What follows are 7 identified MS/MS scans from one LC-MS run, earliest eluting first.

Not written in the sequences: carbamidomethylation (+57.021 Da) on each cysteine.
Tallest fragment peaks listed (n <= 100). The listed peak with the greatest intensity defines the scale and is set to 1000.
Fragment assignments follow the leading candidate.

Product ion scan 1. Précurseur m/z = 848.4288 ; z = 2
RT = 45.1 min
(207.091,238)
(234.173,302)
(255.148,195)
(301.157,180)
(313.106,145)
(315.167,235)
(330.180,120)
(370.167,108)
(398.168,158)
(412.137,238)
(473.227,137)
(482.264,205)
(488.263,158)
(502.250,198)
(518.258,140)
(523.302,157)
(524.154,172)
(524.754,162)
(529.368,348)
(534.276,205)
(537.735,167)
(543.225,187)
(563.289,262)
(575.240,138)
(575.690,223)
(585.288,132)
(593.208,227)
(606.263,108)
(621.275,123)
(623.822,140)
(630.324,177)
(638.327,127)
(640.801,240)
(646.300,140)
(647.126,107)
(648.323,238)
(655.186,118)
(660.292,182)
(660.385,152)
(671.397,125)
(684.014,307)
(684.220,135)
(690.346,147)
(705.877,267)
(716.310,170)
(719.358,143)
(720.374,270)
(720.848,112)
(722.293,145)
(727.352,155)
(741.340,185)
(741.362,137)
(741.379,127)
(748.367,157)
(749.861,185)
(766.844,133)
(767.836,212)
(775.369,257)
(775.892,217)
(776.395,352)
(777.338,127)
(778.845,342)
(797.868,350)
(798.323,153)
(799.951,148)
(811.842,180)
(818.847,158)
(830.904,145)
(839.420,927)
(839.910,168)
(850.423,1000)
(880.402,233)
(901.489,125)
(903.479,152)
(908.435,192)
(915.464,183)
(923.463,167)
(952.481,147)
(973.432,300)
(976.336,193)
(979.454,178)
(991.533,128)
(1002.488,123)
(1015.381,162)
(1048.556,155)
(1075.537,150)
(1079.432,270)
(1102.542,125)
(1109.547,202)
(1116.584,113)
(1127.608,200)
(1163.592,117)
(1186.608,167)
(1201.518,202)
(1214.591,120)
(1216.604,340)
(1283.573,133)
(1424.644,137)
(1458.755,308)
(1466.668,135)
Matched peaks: y5 648.323 | y6 +E 777.338 | y11 1216.604 | b6 638.327 | b10 1048.556 | y13-H2O 2+ 720.374 | y13-NH3 2+ 720.848 | b5-H2O 563.289 | b9-H2O 901.489 | b11-NH3 1102.542 | prec-H2O 2+ 839.420 | prec-NH3 2+ 839.910
Shortlist:
- HTQLTGPALEAWTDR (90%)
Modifications: none; Formula: C74H114N22O24; Bond coverage: 4 of 14; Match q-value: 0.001; Taxon: Homo sapiens

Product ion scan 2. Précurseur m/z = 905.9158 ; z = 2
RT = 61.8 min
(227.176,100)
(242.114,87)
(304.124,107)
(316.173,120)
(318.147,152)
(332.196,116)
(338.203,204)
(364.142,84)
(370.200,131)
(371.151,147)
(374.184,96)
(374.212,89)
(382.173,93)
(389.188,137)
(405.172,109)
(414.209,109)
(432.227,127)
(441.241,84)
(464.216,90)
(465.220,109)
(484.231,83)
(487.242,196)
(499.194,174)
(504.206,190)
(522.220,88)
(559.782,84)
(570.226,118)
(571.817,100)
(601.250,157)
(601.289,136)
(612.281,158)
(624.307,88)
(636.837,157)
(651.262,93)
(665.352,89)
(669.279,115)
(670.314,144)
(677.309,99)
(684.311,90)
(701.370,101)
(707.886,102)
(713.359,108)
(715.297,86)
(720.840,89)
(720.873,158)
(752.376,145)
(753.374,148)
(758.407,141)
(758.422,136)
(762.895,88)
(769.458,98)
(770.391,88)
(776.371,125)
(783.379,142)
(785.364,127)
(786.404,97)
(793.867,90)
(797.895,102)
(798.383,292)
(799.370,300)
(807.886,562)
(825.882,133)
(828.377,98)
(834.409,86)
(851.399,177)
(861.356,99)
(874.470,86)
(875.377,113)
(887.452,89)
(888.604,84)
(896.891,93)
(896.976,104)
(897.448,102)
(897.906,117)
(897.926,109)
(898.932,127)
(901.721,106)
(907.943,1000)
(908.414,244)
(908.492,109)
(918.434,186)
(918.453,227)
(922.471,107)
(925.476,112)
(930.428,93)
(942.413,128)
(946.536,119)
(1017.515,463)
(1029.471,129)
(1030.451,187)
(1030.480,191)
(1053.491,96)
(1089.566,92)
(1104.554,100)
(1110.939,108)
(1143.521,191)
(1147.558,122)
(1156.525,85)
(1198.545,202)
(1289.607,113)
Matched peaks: y4 464.216 | y8 942.413 | y9 +S 1029.471 | y11 +FI 1289.607 | b5 522.220 | b6 +F 669.279 | b5-H2O 504.206 | b8-H2O 851.399 | prec-H2O 2+ 896.891
Shortlist:
- YAEGTFISDYSIAMDK (90%)
Modifications: none; Formula: C81H119N17O28S; Bond coverage: 5 of 15; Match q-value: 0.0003; Taxon: Homo sapiens

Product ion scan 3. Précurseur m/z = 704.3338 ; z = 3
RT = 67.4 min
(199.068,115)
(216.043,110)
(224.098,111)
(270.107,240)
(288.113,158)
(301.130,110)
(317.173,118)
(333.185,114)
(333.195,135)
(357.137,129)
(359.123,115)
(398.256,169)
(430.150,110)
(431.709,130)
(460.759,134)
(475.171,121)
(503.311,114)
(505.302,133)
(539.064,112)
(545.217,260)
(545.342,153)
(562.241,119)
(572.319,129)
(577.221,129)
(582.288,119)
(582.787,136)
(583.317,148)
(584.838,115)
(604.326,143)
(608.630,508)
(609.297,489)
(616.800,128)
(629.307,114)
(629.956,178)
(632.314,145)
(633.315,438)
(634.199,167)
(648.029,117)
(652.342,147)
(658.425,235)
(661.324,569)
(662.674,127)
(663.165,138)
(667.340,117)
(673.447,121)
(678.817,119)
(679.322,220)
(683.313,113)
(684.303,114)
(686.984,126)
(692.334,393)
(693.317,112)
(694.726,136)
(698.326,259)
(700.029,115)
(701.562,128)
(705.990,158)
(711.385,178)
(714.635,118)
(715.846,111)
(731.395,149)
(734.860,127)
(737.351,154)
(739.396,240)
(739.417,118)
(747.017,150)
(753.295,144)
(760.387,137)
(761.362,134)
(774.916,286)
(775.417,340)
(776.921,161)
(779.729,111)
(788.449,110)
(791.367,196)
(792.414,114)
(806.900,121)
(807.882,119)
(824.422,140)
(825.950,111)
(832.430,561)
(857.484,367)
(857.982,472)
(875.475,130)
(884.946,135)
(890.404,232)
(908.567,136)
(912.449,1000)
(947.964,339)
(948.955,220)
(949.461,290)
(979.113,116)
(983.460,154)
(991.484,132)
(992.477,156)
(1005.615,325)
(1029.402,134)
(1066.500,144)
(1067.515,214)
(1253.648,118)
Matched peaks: y2 +WK 333.195 | y4 +LV 545.342 | y5 +L 658.425 | y7 +LH 908.567 | y8 +P 1005.615 | y8 2+ 503.311 | y9 2+ +Y 584.838 | y12 2+ +GDH 739.396 | y13 2+ +A 774.916 | y14 2+ +D 832.430 | y15 2+ +C 912.449 | y15 3+ 608.630 | y16 2+ +A 947.964 | y16 3+ 632.314 | y17 2+ +S 991.484 | y17 3+ 661.324 | b3 +[Acetyl]-SSA 288.113 | b6 +CDA 634.199 | b2-H2O 199.068 | b3-H2O 270.107 | prec-H2O 3+ 698.326 | y13 2+ iso1 775.417
Shortlist:
- [Acetyl]-SSACDAGDHYPLHLLVWK (99%)
Modifications: acetylation on the N-terminus; Formula: C95H139N25O28S; Bond coverage: 12 of 17; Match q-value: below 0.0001; Taxon: Homo sapiens

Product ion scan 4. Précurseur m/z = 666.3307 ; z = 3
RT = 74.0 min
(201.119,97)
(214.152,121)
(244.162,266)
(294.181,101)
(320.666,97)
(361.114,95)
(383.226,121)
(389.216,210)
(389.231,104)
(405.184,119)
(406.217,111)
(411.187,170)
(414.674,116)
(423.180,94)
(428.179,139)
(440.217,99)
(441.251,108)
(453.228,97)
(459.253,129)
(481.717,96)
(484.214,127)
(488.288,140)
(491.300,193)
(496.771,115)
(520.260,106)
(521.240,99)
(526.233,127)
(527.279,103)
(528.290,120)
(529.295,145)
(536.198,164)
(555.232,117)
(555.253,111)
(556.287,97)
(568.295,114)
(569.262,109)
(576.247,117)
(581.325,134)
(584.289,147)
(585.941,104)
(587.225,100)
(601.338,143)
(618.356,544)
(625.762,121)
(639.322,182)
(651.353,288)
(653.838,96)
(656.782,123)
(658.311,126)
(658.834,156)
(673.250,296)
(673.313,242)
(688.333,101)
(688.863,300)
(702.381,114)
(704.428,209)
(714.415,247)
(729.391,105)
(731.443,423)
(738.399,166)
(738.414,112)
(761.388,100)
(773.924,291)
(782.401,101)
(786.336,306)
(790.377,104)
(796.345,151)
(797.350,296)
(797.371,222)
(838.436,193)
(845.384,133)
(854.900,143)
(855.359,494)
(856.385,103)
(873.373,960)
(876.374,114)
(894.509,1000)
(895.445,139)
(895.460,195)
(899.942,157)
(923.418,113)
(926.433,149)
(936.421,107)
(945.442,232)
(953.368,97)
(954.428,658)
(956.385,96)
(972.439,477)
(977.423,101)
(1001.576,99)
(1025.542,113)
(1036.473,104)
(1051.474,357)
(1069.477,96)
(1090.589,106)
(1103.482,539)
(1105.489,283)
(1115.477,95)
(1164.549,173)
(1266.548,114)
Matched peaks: y2 +PK 244.162 | y5 +QFV 618.356 | y6 +L 731.443 | y7 +Y 894.509 | y8 +M 1025.542 | b5 556.287 | b7 +DD 786.336 | b8 +S 873.373 | b9 +V 972.439 | b10 +M 1103.482 | b11 +Y 1266.548 | y5-NH3 601.338 | y6-NH3 714.415 | b8-H2O 855.359 | b8-H2O 2+ 428.179 | b9-H2O 954.428 | a5 528.290 | internal LQF 389.216 | internal LQFV 488.288
Shortlist:
- SLFAHDDSVMYLQFVPK (99%)
Modifications: none; Formula: C93H137N21O26S; Bond coverage: 8 of 16; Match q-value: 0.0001; Taxon: Homo sapiens

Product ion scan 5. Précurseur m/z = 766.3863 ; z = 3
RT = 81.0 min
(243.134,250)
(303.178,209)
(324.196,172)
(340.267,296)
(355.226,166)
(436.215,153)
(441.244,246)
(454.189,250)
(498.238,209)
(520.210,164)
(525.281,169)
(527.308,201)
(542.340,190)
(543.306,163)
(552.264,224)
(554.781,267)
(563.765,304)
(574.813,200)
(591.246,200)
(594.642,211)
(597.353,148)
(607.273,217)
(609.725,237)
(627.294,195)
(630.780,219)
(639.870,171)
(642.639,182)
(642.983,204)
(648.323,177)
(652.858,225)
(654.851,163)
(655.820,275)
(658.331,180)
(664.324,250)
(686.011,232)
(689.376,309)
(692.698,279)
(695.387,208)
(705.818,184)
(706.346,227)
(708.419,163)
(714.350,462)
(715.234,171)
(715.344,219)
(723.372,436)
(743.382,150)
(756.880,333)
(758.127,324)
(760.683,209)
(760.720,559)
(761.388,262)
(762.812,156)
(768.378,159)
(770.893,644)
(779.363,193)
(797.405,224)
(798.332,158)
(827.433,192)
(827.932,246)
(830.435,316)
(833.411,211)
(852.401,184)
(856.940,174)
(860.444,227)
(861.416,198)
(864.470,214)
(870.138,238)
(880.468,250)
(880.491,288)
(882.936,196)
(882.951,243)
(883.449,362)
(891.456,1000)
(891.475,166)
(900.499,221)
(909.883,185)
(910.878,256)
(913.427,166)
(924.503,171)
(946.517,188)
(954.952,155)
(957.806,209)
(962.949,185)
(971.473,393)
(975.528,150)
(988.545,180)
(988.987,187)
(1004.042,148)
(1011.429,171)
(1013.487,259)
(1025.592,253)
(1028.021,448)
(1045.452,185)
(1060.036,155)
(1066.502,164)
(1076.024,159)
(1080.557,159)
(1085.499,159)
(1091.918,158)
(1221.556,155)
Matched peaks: y8 852.401 | y10 2+ +HH 563.765 | y13 2+ +TSL 714.350 | y14 2+ +L 770.893 | y15 2+ +L 827.433 | y16 2+ +Q 891.456 | y17 2+ +C 971.473 | y18 2+ +L 1028.021 | b2 +EL 243.134 | b11 2+ 654.851 | b12 2+ +H 723.372 | b19 2+ 1076.024 | y16-NH3 2+ 882.951 | y17-NH3 2+ 962.949 | b4-H2O 498.238 | prec-NH3 3+ 760.720 | y15 2+ iso1 827.932 | y16-NH3 2+ iso1 883.449
Shortlist:
- ELLCQLLTSLHHFVGEGESK (99%)
Modifications: only the fixed ones; Formula: C101H161N27O32S; Bond coverage: 10 of 19; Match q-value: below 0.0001; Taxon: Homo sapiens

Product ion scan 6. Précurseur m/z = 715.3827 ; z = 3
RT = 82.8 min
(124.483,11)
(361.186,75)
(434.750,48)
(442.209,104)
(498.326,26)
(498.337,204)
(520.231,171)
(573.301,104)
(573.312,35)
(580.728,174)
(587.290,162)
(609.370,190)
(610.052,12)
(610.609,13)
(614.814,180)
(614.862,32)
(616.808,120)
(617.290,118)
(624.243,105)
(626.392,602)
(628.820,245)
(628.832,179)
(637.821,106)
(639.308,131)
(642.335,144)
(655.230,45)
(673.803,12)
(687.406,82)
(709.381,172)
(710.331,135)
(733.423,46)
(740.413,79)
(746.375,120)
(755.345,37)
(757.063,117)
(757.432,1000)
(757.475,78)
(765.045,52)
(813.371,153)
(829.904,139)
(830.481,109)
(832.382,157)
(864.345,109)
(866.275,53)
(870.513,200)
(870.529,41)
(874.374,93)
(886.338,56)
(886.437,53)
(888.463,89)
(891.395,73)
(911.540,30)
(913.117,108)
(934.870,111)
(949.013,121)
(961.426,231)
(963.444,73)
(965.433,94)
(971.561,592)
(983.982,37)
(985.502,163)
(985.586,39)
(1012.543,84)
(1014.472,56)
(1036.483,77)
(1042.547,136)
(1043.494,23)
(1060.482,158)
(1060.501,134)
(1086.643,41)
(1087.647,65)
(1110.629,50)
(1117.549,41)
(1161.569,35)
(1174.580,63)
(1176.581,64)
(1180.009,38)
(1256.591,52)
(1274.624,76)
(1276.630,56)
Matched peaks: y4 498.337 | y5 +Q 626.392 | y6 +M 757.432 | y7 +I 870.529 | y8 +T 971.561 | b9 961.426 | b10 +V 1060.501 | b11 2+ +I 587.290 | b12 +T 1274.624 | b12 2+ 637.821 | b18 2+ 985.502 | y5-NH3 609.370 | y6-NH3 740.413 | b12-H2O 1256.591 | b12-H2O 2+ 628.820 | prec-H2O 3+ 709.381
Shortlist:
- AKDDLEMSAVITIMQPILR (90%)
Modifications: none; Formula: C93H162N24O29S2; Bond coverage: 8 of 18; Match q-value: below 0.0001; Taxon: Homo sapiens

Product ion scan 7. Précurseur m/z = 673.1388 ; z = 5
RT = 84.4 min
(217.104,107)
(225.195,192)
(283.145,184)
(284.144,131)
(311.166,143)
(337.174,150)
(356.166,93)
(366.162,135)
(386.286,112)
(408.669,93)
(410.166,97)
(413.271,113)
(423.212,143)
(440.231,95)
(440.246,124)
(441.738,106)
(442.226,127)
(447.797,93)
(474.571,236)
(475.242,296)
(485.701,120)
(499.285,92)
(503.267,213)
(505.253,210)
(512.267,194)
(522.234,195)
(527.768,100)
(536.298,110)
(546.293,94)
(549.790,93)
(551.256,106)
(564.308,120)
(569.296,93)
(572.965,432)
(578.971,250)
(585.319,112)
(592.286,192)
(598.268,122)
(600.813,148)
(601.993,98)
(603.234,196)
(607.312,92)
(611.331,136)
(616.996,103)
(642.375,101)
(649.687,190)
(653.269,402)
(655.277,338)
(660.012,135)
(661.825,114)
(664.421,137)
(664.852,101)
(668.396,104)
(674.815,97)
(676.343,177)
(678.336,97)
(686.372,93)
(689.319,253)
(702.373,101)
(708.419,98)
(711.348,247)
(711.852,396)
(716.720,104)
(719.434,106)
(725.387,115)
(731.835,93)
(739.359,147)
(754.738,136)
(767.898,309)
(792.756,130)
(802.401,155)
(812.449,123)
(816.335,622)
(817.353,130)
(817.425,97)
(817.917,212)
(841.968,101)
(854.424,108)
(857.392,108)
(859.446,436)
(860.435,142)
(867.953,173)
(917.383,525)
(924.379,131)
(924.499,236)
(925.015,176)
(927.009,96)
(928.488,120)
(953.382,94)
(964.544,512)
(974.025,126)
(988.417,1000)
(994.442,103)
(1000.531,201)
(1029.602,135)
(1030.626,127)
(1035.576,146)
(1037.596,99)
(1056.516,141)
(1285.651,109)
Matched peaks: y4 522.234 | y5 +M 653.269 | y6 +Y 816.335 | y6 2+ 408.669 | y7 +T 917.383 | y8 +A 988.417 | y9 2+ +L 551.256 | b10 2+ 607.312 | b12 2+ +HA 711.348 | b12 3+ 474.571 | b13 2+ +L 767.898 | b13 3+ 512.267 | b14 2+ +V 817.425 | b15 2+ +T 867.953 | b15 3+ 578.971 | b16 2+ +L 924.499 | b17 2+ +V 974.025 | b17 3+ 649.687 | y8-H2O 2+ 485.701 | b15-NH3 2+ 859.446 | b18-H2O 2+ 1000.531 | internal VTLV 413.271 | b12 2+ iso1 711.852
Shortlist:
- HDLINQLQHNHALVTLVAENLATYMESMR (90%)
Modifications: none; Formula: C145H233N43O45S2; Bond coverage: 13 of 28; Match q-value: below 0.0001; Taxon: Homo sapiens

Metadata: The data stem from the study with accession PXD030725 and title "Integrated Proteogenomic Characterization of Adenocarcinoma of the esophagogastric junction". The specimen is from Homo sapiens. Experimental condition: material: esophagogastric junction tissue. Protein cleavage by trypsin. Instrument = autoflex.